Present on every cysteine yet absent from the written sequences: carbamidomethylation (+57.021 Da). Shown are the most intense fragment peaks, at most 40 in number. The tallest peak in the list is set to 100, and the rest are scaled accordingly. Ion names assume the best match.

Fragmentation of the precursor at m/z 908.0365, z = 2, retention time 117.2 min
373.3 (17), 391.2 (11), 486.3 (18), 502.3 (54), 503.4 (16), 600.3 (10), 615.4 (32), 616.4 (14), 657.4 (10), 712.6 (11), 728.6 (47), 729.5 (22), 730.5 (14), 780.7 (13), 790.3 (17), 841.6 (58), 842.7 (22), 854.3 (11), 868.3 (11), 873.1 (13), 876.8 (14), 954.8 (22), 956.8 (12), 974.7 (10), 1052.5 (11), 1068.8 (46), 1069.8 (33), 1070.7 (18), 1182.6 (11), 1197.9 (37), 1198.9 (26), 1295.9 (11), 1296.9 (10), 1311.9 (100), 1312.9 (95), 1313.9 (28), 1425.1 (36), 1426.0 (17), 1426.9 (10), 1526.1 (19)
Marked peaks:
- y4, 502.3
- y5 +L, 615.4
- y6 +L, 728.6
- y7 +L, 841.6
- y8 +L, 954.8
- y9 +N, 1068.8
- y10 +E, 1197.9
- y11 +N, 1311.9
- y12 +I, 1425.1
- y13 +T, 1526.1
- b4, 391.2
- b9, 974.7
- y14-H2O++, 790.3
- b5-H2O, 486.3
- b6-H2O, 600.3
- b11-H2O, 1182.6
- b12-H2O, 1295.9
- y3 or b4-H2O, 373.3
- y4 isotope, 503.4
- y5 isotope, 616.4
- y7 isotope, 842.7
- y9 isotope, 1069.8
- y10 isotope, 1198.9
- b12-H2O isotope, 1296.9
- y11 isotope, 1312.9
- y12 isotope, 1426.0
Proposed peptide: AFATINENLLLLELIK
Confidence: 0.99
Chemical formula: C85H143N19O24; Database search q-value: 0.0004; Source protein: ATP-dependent zinc metalloprotease FtsH (ftsH, Q601M7); Position in protein: 636-651; Taxon: Mesomycoplasma hyopneumoniae

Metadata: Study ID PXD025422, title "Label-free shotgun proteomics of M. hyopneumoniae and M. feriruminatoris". The study's record names Mesomycoplasma hyopneumoniae 232 and Mycoplasma feriruminatoris. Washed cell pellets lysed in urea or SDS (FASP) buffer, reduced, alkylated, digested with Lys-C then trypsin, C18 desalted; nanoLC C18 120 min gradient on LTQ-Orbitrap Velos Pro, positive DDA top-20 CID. Recorded for this sample: strain: 232; material: cells; medium: Hayflick medium without glucose with 0.5% sodium pyruvate; time: 48 h growth. The digest was prepared with trypsin. The spectra come from LTQ Orbitrap Velos, and fragmentation was by CID. Expect fragment mass errors of up to 0.5 m/z.